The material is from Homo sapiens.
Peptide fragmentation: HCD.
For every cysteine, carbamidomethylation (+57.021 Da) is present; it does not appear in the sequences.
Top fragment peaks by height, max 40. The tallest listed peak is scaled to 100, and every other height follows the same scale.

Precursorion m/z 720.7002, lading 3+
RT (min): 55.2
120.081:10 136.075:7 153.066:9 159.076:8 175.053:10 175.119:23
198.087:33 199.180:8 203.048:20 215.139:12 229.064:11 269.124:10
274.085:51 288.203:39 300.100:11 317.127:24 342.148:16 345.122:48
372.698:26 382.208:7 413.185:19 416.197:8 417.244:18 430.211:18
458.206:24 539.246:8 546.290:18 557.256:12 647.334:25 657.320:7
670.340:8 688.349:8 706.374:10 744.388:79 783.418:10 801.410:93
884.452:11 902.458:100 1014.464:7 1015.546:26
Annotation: 159.076 [internal TG]; 175.053 [a1]; 175.119 [y1]; 203.048 [b1]; 215.139 [internal IT]; 274.085 [b2]; 288.203 [y2]; 317.127 [a3]; 345.122 [b3]; 372.698 [y6²⁺]; 417.244 [y3]; 430.211 [a4]; 458.206 [b4]; 546.290 [y4]; 647.334 [y5]; 744.388 [y6]; 801.410 [y7]; 884.452 [y8-H2O]; 902.458 [y8]; 1014.464 [b10-H2O]; 1015.546 [y9]
Peptide matches:
- [Acetyl]-CAAILDTGTSLITGPTEEIR (confidence 0.99)
Elemental formula: C91H154N24O34S; Calculated monoisotopic mass: 2159.0780 Da; Mass error: +0.4 ppm; Matched intensity: 76%; Protein match: Napsin-A (NAPSA, O96009); Protein positions: 278-297; Precursor neutral mass: 2159.079 Da; Order not fixed by the main ion series: L5-L11